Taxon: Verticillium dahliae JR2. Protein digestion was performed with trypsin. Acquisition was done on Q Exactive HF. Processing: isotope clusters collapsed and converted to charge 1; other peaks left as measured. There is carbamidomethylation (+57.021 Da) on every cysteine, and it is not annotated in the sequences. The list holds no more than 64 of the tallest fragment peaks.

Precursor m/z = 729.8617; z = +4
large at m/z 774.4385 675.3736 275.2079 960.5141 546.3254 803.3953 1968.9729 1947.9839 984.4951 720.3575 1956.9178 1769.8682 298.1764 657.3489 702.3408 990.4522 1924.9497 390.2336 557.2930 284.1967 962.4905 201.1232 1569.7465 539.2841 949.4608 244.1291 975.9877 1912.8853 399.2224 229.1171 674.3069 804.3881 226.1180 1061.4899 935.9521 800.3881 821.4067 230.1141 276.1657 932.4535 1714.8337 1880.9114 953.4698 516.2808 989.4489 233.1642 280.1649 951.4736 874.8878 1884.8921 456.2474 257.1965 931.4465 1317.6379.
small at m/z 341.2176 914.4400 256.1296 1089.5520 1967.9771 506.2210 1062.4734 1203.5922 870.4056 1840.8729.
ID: no peptide assigned
Precursor neutral mass: 2915.418 Da